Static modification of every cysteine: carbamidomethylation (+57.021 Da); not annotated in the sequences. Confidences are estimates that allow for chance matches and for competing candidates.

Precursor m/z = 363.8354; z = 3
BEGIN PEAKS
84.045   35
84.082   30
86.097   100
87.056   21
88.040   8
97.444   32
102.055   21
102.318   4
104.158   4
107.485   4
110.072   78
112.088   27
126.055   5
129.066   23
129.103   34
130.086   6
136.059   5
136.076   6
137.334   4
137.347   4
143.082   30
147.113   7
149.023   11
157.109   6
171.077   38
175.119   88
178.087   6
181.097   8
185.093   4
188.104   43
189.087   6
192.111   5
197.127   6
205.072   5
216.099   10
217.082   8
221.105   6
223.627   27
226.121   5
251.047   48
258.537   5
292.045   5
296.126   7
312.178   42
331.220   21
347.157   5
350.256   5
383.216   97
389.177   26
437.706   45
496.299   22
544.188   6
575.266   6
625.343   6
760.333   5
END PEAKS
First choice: NTPSEDDRR (98%)
Modifications: none; Molecular formula: C41H68N16O19; Calculated mass: 1088.4847 Da; Precursor error: -0.3 ppm; Intensity explained: 35%; Backbone bonds with an ion: 5 of 8; Protein: Brefeldin A-inhibited guanine nucleotide-exchange protein 3 (Arfgef3, Q3UGY8); Position in protein: 1954-1962; Taxon: Mus musculus; Stretches of unproven order: N1-T2, S4-D6
Fragment matches:
175.119  y1
331.220  y2
223.627  y3^2+
389.177  y6^2+
437.706  y7^2+
216.099  b2
157.109  y1-H2O
296.126  b3-NH3
87.056  a1
188.104  a2
544.188  int PSEDD
84.045  imm E-H2O
88.040  imm D
102.055  imm E
112.088  imm R-NH3

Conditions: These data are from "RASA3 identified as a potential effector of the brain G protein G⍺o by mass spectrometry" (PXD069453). The sample material stems from Mus musculus. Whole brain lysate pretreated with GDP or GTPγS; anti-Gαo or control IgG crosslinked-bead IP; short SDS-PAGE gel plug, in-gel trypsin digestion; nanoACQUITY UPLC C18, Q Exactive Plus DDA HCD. Sample conditions: material: whole brain lysate immunoprecipitate; treatment: anti-Gαo IP, GTPγS; dose: 100 µM nucleotide; extract: gel plug in-gel tryptic digest. The digesting enzyme was trypsin. Fragmentation: HCD; instrument: Q Exactive Plus.